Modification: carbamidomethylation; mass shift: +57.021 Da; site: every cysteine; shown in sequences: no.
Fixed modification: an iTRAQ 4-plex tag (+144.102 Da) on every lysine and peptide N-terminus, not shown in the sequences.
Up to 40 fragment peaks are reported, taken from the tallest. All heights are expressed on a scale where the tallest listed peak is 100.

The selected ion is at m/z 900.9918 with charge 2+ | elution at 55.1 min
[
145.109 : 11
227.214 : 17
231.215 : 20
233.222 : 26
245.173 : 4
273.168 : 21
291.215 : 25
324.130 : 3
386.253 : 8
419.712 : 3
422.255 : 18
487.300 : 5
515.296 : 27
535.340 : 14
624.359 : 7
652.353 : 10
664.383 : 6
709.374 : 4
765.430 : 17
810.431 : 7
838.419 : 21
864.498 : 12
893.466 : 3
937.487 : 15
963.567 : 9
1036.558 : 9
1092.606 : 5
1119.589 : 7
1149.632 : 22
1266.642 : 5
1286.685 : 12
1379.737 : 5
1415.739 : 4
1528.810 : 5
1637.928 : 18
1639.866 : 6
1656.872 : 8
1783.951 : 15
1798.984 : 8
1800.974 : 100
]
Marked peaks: 291.215 y1 | 422.255 y2 | 535.340 y3 | 664.383 y4 | 765.430 y5 | 864.498 y6 | 963.567 y7 | 1092.606 y8 | 1149.632 y9 | 1286.685 y10 | 1415.739 y11 | 1528.810 y12 | 273.168 b1 | 386.253 b2 | 515.296 b3 | 652.353 b4 | 709.374 b5 | 838.419 b6 | 419.712 b6^2 | 937.487 b7 | 1036.558 b8 | 1266.642 b10 | 1379.737 b11 | 1119.589 b9-H2O | 245.173 a1 | 487.300 a3 | 624.359 a4 | 1800.974 parent | 324.130 internal-EHG | 145.109 whole tag
Match: QLEHGEVVTELMK
Reliability: near certain, 99%
Formula: C73[13C]6H133N19[15N]2O24S
Calculated mass: 1799.9695 Da
Bond coverage: 12 of 12
Source protein: ATP synthase subunit alpha (atpA, Q5F4Z2)
Residues: 420-432
Taxon: Neisseria gonorrhoeae
Precursor neutral mass: 1799.969 Da

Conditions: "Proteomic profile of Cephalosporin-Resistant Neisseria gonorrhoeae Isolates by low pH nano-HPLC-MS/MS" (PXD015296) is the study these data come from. Material from Neisseria gonorrhoeae was analysed. Enzyme used for proteolysis: trypsin. The experiment used Q Exactive as its mass spectrometer.